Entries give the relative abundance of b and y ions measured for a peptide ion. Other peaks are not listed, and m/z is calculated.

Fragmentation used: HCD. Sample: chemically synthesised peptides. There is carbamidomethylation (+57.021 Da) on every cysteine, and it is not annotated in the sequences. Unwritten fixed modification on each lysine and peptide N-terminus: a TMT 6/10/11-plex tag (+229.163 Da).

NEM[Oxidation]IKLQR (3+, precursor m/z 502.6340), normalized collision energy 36
m/z 175.119, abundance 100.0, id y1
m/z 303.178, abundance 7.7, id y2
m/z 344.213, abundance 17.3, id b1
m/z 387.263, abundance 13.5, id y4++
m/z 416.262, abundance 7.7, id y3
m/z 443.805, abundance 15.4, id y5++
m/z 473.256, abundance 34.6, id b2
m/z 517.323, abundance 5.8, id y6++
m/z 545.820, abundance 32.7, id b5++
m/z 602.362, abundance 11.5, id b6++
m/z 620.291, abundance 9.6, id b3
m/z 666.391, abundance 17.3, id b7++
m/z 773.519, abundance 3.8, id y4

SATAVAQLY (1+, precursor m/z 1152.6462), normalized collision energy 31
m/z 295.165, abundance 1.0, id y2
m/z 317.202, abundance 7.0, id b1
m/z 388.239, abundance 11.0, id b2
m/z 489.287, abundance 28.0, id b3
m/z 560.324, abundance 78.0, id b4
m/z 659.393, abundance 100.0, id b5
m/z 730.430, abundance 70.0, id b6
m/z 858.488, abundance 80.0, id b7
m/z 971.572, abundance 39.0, id b8

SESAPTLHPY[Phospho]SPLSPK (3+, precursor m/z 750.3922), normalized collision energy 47
m/z 237.168, abundance 2.0, id y2++
m/z 317.202, abundance 22.0, id b1
m/z 376.276, abundance 51.0, id y1
m/z 446.245, abundance 38.0, id b2
m/z 473.328, abundance 100.0, id y2
m/z 526.782, abundance 2.0, id b8++
m/z 533.277, abundance 62.0, id b3
m/z 560.361, abundance 32.0, id y3
m/z 575.309, abundance 3.0, id b9++
m/z 604.314, abundance 90.0, id b4
m/z 673.445, abundance 5.0, id y4
m/z 701.367, abundance 14.0, id b5
m/z 770.497, abundance 14.0, id y5
m/z 802.414, abundance 42.0, id b6
m/z 857.529, abundance 5.0, id y6
m/z 915.498, abundance 14.0, id b7

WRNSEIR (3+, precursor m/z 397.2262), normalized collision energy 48
m/z 175.119, abundance 100.0, id y1
m/z 209.126, abundance 1.0, id y3++
m/z 286.679, abundance 11.0, id b2++
m/z 288.203, abundance 64.0, id y2
m/z 343.700, abundance 5.0, id b3++
m/z 387.216, abundance 3.0, id b4++
m/z 387.714, abundance 3.0, id y6++
m/z 416.250, abundance 16.0, id b1
m/z 417.246, abundance 10.0, id y3
m/z 451.738, abundance 2.0, id b5++
m/z 504.278, abundance 11.0, id y4
m/z 572.351, abundance 1.0, id b2
m/z 618.321, abundance 12.0, id y5

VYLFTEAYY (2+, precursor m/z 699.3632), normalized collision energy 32
m/z 182.081, abundance 13.0, id y1
m/z 329.239, abundance 7.0, id b1
m/z 345.145, abundance 22.0, id y2
m/z 492.302, abundance 12.0, id b2
m/z 605.386, abundance 40.0, id b3
m/z 752.454, abundance 55.0, id b4
m/z 853.502, abundance 30.0, id b5
m/z 982.545, abundance 76.0, id b6
m/z 1053.582, abundance 100.0, id b7
m/z 1216.645, abundance 4.0, id b8

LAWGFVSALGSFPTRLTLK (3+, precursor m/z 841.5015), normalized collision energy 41
m/z 343.254, abundance 90.0, id b1
m/z 376.276, abundance 100.0, id y1
m/z 414.291, abundance 56.0, id b2
m/z 489.360, abundance 33.0, id y2
m/z 590.407, abundance 17.0, id y3
m/z 600.371, abundance 14.0, id b3
m/z 657.392, abundance 39.0, id b4
m/z 703.492, abundance 9.0, id y4
m/z 804.461, abundance 36.0, id b5
m/z 903.529, abundance 15.0, id b6
m/z 990.561, abundance 10.0, id b7
m/z 1017.572, abundance 5.0, id b17++
m/z 1057.693, abundance 8.0, id y7
m/z 1061.598, abundance 13.0, id b8
m/z 1090.625, abundance 7.0, id y18++
m/z 1348.815, abundance 14.0, id y10
m/z 1461.899, abundance 10.0, id y11
m/z 1619.968, abundance 6.0, id y13

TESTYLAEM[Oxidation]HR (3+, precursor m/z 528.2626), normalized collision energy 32
m/z 175.119, abundance 17.0, id y1
m/z 230.110, abundance 3.0, id y3++
m/z 294.632, abundance 4.0, id y4++
m/z 312.178, abundance 8.0, id y2
m/z 330.150, abundance 18.0, id y5++
m/z 331.218, abundance 2.0, id b1
m/z 386.692, abundance 16.0, id y6++
m/z 459.213, abundance 13.0, id y3
m/z 460.260, abundance 8.0, id b2
m/z 468.224, abundance 4.0, id y7++
m/z 547.292, abundance 16.0, id b3
m/z 588.256, abundance 33.0, id y4
m/z 648.340, abundance 100.0, id b4
m/z 659.293, abundance 82.0, id y5
m/z 772.377, abundance 32.0, id y6
m/z 811.404, abundance 91.0, id b5
m/z 924.488, abundance 14.0, id b6
m/z 935.440, abundance 6.0, id y7
m/z 995.525, abundance 3.0, id b7
m/z 1124.567, abundance 2.0, id b8

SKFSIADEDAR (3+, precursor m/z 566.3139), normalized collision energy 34
m/z 175.119, abundance 8.0, id y1
m/z 246.156, abundance 100.0, id y2
m/z 317.202, abundance 1.0, id b1
m/z 337.734, abundance 3.0, id b2++
m/z 361.183, abundance 3.0, id y3
m/z 411.268, abundance 3.0, id b3++
m/z 454.784, abundance 8.0, id b4++
m/z 490.226, abundance 6.0, id y4
m/z 511.326, abundance 7.0, id b5++
m/z 546.845, abundance 6.0, id b6++
m/z 604.358, abundance 20.0, id b7++
m/z 668.879, abundance 4.0, id b8++
m/z 676.290, abundance 2.0, id y6
m/z 726.393, abundance 49.0, id b9++
m/z 761.911, abundance 2.0, id b10++

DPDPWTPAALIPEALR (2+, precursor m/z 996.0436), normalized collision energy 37
m/z 175.119, abundance 11.0, id y1
m/z 288.203, abundance 1.0, id y2
m/z 345.197, abundance 62.0, id b1
m/z 359.240, abundance 10.0, id y3
m/z 442.250, abundance 3.0, id b2
m/z 557.277, abundance 100.0, id b3
m/z 585.336, abundance 16.0, id y5
m/z 654.330, abundance 3.0, id b4
m/z 698.420, abundance 4.0, id y6
m/z 811.504, abundance 3.0, id y7
m/z 840.409, abundance 6.0, id b5
m/z 882.541, abundance 3.0, id y8
m/z 941.457, abundance 8.0, id b6
m/z 953.578, abundance 2.0, id y9
m/z 1050.631, abundance 35.0, id y10
m/z 1109.547, abundance 1.0, id b8
m/z 1151.678, abundance 9.0, id y11
m/z 1180.584, abundance 4.0, id b9
m/z 1293.668, abundance 4.0, id b10
m/z 1337.758, abundance 3.0, id y12
m/z 1406.752, abundance 3.0, id b11
m/z 1434.810, abundance 74.0, id y13
m/z 1646.890, abundance 12.0, id y15

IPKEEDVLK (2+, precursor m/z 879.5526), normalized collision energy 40
m/z 343.254, abundance 100.0, id b1
m/z 376.276, abundance 98.0, id y1
m/z 440.307, abundance 3.0, id b2
m/z 489.360, abundance 36.0, id y2
m/z 528.329, abundance 2.0, id b5++
m/z 585.842, abundance 19.0, id b6++
m/z 588.428, abundance 58.0, id y3
m/z 635.376, abundance 2.0, id b7++
m/z 659.903, abundance 4.0, id y7++
m/z 703.455, abundance 17.0, id y4
m/z 708.429, abundance 97.0, id y8++
m/z 797.565, abundance 7.0, id b3
m/z 832.498, abundance 14.0, id y5
m/z 926.608, abundance 7.0, id b4
m/z 961.540, abundance 15.0, id y6
m/z 1055.650, abundance 6.0, id b5
m/z 1170.677, abundance 44.0, id b6
m/z 1269.745, abundance 11.0, id b7
m/z 1318.798, abundance 5.0, id y7
m/z 1382.830, abundance 5.0, id b8
m/z 1415.851, abundance 61.0, id y8

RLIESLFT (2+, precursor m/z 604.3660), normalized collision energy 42
m/z 120.066, abundance 18.5, id y1
m/z 267.134, abundance 22.8, id y2
m/z 371.245, abundance 56.5, id b4++
m/z 386.271, abundance 15.2, id b1
m/z 414.761, abundance 100.0, id b5++
m/z 471.303, abundance 30.4, id b6++
m/z 499.355, abundance 6.5, id b2
m/z 544.837, abundance 7.6, id b7++
m/z 612.439, abundance 7.6, id b3
m/z 741.482, abundance 46.7, id b4
m/z 828.514, abundance 82.6, id b5
m/z 941.598, abundance 38.0, id b6
m/z 1088.667, abundance 3.3, id b7

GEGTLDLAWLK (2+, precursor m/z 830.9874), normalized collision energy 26
m/z 287.192, abundance 5.0, id b1
m/z 376.276, abundance 57.0, id y1
m/z 416.234, abundance 27.0, id b2
m/z 473.256, abundance 3.0, id b3
m/z 489.360, abundance 34.0, id y2
m/z 574.303, abundance 11.0, id b4
m/z 675.439, abundance 30.0, id y3
m/z 687.387, abundance 14.0, id b5
m/z 746.476, abundance 17.0, id y4
m/z 802.414, abundance 100.0, id b6
m/z 859.560, abundance 74.0, id y5
m/z 915.498, abundance 25.0, id b7
m/z 974.587, abundance 13.0, id y6
m/z 986.536, abundance 38.0, id b8
m/z 1087.671, abundance 7.0, id y7
m/z 1172.615, abundance 21.0, id b9
m/z 1188.719, abundance 4.0, id y8
m/z 1245.740, abundance 13.0, id y9
m/z 1285.699, abundance 24.0, id b10